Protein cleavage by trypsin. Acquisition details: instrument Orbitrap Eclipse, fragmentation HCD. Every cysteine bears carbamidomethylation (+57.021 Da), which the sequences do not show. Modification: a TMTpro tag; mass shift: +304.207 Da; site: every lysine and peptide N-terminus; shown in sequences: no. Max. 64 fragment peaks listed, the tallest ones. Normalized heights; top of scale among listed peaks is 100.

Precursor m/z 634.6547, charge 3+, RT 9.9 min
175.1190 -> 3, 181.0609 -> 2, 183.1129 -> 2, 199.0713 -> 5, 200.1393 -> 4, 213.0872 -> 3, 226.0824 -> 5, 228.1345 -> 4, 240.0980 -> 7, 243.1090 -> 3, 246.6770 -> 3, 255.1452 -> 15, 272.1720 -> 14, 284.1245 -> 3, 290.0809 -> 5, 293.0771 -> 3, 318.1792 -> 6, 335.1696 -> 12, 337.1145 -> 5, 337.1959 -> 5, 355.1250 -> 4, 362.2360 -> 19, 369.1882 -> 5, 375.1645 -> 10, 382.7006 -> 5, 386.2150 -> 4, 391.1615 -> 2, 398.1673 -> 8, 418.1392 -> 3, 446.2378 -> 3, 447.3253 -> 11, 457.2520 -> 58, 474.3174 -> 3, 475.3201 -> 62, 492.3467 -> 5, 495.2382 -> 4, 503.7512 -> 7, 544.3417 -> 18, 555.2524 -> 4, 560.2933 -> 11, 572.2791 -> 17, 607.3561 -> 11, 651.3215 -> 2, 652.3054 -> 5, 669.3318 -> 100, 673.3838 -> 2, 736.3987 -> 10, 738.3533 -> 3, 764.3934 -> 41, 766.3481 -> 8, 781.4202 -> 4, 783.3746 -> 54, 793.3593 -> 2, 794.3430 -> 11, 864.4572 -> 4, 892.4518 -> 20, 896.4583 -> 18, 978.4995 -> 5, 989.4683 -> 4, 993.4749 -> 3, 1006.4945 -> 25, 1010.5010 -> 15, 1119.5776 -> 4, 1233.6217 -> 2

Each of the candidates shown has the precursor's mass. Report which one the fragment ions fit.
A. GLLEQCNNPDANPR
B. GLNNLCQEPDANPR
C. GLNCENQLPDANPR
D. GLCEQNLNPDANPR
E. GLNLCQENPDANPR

D

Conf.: 99%
Annotated peaks: y_1 at 175.1190, y_2 at 272.1720, y_3 at 386.2150, y_4 at 457.2520, y_5 at 572.2791, y_6 at 669.3318, y_6(2+) at 335.1696, y_7 at 783.3746, y_8 at 896.4583, y_9 at 1010.5010, b_1 at 362.2360, b_2 at 475.3201, b_4 at 764.3934, b_5 at 892.4518, b_6 at 1006.4945, b_7 at 1119.5776, b_8 at 1233.6217, y_2-NH3 at 255.1452, y_3-NH3 at 369.1882, y_5-NH3 at 555.2524, y_6-H2O at 651.3215, y_6-NH3 at 652.3054, y_7-NH3 at 766.3481, y_9-NH3 at 993.4749, b_6-NH3 at 989.4683, a_2 at 447.3253, a_3 at 607.3561, a_4 at 736.3987, a_5 at 864.4572, a_6 at 978.4995, internal NL-CO at 200.1393, internal PD at 213.0872, internal NL at 228.1345, internal QN at 243.1090, internal PDA at 284.1245, internal CE at 290.0809, internal NPDA at 398.1673, internal CEQ at 418.1392